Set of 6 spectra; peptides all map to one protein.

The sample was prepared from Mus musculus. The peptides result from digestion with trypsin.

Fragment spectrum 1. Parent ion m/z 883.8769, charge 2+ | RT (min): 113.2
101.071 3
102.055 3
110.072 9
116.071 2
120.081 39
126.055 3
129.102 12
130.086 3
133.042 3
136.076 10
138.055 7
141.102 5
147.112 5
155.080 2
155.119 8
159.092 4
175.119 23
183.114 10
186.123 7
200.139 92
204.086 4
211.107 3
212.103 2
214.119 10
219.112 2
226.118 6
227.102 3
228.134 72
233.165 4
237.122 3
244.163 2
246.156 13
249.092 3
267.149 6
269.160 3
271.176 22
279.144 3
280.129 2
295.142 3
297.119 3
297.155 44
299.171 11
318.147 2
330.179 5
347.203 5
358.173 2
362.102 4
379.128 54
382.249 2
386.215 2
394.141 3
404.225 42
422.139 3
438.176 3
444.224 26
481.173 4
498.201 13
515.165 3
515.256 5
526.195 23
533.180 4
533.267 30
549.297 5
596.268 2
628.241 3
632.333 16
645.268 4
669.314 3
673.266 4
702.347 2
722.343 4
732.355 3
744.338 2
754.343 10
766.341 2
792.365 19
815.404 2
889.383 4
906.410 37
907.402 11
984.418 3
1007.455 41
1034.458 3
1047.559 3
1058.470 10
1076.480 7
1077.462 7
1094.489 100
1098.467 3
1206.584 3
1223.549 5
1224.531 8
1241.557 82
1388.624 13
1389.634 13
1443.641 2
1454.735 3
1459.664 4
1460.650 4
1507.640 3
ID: NIC[Trioxidation]FFSTNC[Carbamidomethyl]VEGTAR
How sure: fairly high, 90%
Fragment assignments: 175.119 y1; 246.156 y2; 347.203 y3; 404.225 y4; 533.267 y5; 632.333 y6; 792.365 y7; 906.410 y8; 1007.455 y9; 1094.489 y10; 1241.557 y11; 1388.624 y12; 228.134 b2; 379.128 b3; 526.195 b4; 673.266 b5; 330.179 y3-NH3; 386.215 y4-H2O; 515.256 y5-H2O; 889.383 y8-NH3; 1076.480 y10-H2O; 1077.462 y10-NH3; 1223.549 y11-H2O; 1224.531 y11-NH3; 211.107 b2-NH3; 362.102 b3-NH3; 200.139 a2; 498.201 a4; 645.268 a5; 267.149 int FF-CO; 295.142 int FF; 102.055 imm. E; 120.081 imm. F; 133.042 imm. C(cam); 1389.634 y12 13C

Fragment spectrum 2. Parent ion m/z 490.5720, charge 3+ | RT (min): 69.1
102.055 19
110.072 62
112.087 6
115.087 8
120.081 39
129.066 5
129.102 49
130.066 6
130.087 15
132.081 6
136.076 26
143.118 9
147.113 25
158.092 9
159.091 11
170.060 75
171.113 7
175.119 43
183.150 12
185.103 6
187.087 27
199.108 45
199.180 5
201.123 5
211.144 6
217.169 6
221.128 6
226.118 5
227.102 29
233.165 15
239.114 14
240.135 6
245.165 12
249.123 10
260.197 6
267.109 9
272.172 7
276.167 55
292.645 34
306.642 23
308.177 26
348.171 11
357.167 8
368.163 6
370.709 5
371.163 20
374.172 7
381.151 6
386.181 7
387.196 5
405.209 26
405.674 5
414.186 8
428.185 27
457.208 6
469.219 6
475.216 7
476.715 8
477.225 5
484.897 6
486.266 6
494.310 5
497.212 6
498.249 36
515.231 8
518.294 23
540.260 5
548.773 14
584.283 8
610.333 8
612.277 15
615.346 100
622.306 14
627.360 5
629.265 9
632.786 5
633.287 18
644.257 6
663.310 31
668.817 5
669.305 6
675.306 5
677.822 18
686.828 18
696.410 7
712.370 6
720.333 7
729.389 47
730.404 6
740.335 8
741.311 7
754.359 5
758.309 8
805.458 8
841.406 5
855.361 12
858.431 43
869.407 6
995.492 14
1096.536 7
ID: PEFTHENPLETR
How sure: high, 99%
Fragment assignments: 175.119 y1; 276.167 y2; 405.209 y3; 518.294 y4; 615.346 y5; 308.177 y5++; 729.389 y6; 858.431 y7; 995.492 y8; 498.249 y8++; 1096.536 y9; 548.773 y9++; 622.306 y10++; 686.828 y11++; 227.102 b2; 374.172 b3; 475.216 b4; 612.277 b5; 306.642 b5++; 371.163 b6++; 855.361 b7; 428.185 b7++; 476.715 b8++; 158.092 y1-NH3; 387.196 y3-H2O; 841.406 y7-NH3; 540.260 y9-NH3++; 677.822 y11-H2O++; 457.208 b4-H2O; 199.108 a2; 584.283 a5; 484.897 p-NH3+++; 183.150 int PL-CO; 211.144 int PL; 221.128 int FT-CO; 239.114 int TH; 249.123 int FT; 267.109 int HE; 381.151 int HEN; 386.181 int FTH; 102.055 imm. E; 110.072 imm. H; 112.087 imm. R-NH3; 120.081 imm. F

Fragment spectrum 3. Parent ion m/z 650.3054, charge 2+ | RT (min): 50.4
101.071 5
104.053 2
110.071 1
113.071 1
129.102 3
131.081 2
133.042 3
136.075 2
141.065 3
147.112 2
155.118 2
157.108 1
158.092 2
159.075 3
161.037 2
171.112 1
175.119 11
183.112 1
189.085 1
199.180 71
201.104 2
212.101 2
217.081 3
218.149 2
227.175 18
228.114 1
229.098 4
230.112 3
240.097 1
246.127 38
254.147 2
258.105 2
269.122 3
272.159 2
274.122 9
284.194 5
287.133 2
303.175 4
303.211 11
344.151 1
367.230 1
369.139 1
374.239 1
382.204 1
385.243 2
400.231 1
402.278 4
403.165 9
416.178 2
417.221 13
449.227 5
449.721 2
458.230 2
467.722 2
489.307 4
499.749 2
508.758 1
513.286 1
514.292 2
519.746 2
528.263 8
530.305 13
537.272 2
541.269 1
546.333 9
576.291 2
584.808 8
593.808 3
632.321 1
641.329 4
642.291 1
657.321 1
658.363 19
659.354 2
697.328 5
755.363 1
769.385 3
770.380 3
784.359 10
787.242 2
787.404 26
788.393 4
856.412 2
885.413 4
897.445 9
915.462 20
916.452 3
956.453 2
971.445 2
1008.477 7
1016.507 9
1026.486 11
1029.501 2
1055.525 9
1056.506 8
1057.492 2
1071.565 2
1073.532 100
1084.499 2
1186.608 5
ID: C[Carbamidomethyl]IELSC[Trioxidation]GSVRK
How sure: fairly high, 90%
Fragment assignments: 147.112 y1; 303.211 y2; 402.278 y3; 489.307 y4; 546.333 y5; 697.328 y6; 784.359 y7; 897.445 y8; 449.227 y8++; 1026.486 y9; 274.122 b2; 403.165 b3; 129.102 y1-H2O; 1008.477 y9-H2O; 133.042 a1; 246.127 a2; 400.231 int GSVR

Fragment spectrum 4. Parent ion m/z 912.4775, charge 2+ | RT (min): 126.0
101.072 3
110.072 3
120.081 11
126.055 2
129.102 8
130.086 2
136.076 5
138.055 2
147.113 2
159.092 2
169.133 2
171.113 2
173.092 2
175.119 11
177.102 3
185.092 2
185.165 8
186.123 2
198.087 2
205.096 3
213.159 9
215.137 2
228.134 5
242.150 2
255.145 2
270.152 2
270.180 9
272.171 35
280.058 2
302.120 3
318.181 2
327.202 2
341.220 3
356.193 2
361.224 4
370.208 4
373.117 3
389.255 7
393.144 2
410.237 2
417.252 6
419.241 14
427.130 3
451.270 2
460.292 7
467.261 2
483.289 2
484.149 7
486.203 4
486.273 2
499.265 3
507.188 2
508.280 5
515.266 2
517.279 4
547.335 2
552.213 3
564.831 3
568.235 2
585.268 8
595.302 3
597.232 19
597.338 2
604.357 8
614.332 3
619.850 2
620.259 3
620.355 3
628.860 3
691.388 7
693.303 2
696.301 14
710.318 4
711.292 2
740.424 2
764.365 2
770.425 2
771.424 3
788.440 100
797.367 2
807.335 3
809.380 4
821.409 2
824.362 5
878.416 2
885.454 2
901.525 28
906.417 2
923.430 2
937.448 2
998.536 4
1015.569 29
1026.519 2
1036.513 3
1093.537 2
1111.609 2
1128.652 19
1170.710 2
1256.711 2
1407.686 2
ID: VLGFC[Trioxidation]QLNLPSGKFPR
How sure: fairly high, 90%
Fragment assignments: 175.119 y1; 272.171 y2; 419.241 y3; 547.335 y4; 604.357 y5; 691.388 y6; 788.440 y7; 901.525 y8; 451.270 y8++; 1015.569 y9; 1128.652 y10; 564.831 y10++; 1256.711 y11; 628.860 y11++; 213.159 b2; 270.180 b3; 417.252 b4; 696.301 b6; 809.380 b7; 923.430 b8; 1036.513 b9; 255.145 y2-NH3; 770.425 y7-H2O; 998.536 y9-NH3; 619.850 y11-H2O++; 185.165 a2; 389.255 a4; 171.113 int LG; 177.102 int GF-CO; 185.092 int PS; 186.123 int GK; 205.096 int GF; 228.134 int LN; 242.150 int QL; 280.058 int C[Trioxidation]Q; 318.181 int LGF; 341.220 int LNL; 356.193 int QLN; 370.208 int PSGK; 393.144 int C[Trioxidation]QL; 427.130 int FC[Trioxidation]Q; 484.149 int GFC[Trioxidation]Q; 507.188 int C[Trioxidation]QLN; 517.279 int PSGKF; 614.332 int PSGKFP; 101.072 imm. Q; 120.081 imm. F

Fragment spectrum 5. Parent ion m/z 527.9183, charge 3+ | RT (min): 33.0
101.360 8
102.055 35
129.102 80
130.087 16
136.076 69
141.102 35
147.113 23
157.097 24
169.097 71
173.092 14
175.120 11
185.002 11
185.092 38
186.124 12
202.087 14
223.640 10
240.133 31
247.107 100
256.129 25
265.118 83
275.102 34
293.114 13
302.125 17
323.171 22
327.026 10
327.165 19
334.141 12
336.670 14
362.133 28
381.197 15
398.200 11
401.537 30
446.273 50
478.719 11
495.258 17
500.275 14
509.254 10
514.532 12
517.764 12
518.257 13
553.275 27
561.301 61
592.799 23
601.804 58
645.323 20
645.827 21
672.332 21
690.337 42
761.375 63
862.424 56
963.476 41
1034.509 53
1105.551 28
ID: EYSPAATTAEN[Deamidated]GGGKK
How sure: high, 99%
Fragment assignments: 147.113 y1; 446.273 y5; 223.640 y5++; 561.301 y6; 690.337 y7; 761.375 y8; 381.197 y8++; 862.424 y9; 963.476 y10; 1034.509 y11; 517.764 y11++; 1105.551 y12; 553.275 y12++; 601.804 y13++; 401.537 y13+++; 645.323 y14++; 293.114 b2; 129.102 y1-H2O; 130.087 y1-NH3; 672.332 y7-H2O; 336.670 y7-H2O++; 509.254 y11-NH3++; 592.799 y13-H2O++; 275.102 b2-H2O; 362.133 b3-H2O; 102.055 a1; 265.118 a2; 141.102 int PA-CO; 157.097 int SP-CO; 169.097 int PA; 173.092 int AT; 185.092 int SP; 186.124 int GK; 240.133 int PAA; 256.129 int SPA; 327.165 int SPAA; 136.076 imm. Y; 645.827 y14++ 13C

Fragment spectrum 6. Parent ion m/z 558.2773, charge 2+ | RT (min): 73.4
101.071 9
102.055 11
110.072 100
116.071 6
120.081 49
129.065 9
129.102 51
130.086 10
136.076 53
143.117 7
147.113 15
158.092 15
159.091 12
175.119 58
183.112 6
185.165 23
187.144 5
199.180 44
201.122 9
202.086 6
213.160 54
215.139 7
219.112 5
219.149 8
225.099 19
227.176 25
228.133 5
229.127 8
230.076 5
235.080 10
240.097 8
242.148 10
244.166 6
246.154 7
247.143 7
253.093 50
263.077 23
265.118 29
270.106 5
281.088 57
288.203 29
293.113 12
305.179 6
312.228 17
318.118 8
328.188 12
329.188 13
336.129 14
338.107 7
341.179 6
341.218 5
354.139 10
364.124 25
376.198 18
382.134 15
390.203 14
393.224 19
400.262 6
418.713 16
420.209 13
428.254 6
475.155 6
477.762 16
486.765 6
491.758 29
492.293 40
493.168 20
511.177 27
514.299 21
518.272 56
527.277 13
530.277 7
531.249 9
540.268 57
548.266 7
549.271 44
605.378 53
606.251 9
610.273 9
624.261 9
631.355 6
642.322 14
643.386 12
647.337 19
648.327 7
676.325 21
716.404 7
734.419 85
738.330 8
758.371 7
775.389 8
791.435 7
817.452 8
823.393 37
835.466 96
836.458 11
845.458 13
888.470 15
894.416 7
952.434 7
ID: [Formyl]-DHTEIVFAR
How sure: fairly high, 90%
Fragment assignments: 175.119 y1; 246.154 y2; 393.224 y3; 492.293 y4; 605.378 y5; 734.419 y6; 835.466 y7; 486.765 y8++; 281.088 b2; 382.134 b3; 511.177 b4; 624.261 b5; 158.092 y1-NH3; 229.127 y2-NH3; 376.198 y3-NH3; 716.404 y6-H2O; 817.452 y7-H2O; 477.762 y8-H2O++; 263.077 b2-H2O; 364.124 b3-H2O; 493.168 b4-H2O; 606.251 b5-H2O; 253.093 a2; 354.139 a3; 549.271 p-H2O++; 185.165 int IV-CO; 213.160 int IV; 219.112 int FA; 219.149 int VF-CO; 247.143 int VF; 102.055 imm. E; 110.072 imm. H; 120.081 imm. F

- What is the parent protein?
  Sodium/potassium-transporting ATPase subunit alpha-2 (Atp1a2, Q6PIE5).

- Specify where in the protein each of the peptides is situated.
  EYSPAATTAENGGGKK (8-23), PEFTHENPLETR (227-238), NICFFSTNCVEGTAR (239-253), CIELSCGSVRK (457-467), VLGFCQLNLPSGKFPR (549-564), DHTEIVFAR (681-689).

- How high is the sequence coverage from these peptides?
  Of the 1020 residues in the protein, the peptides cover 79, or 8%.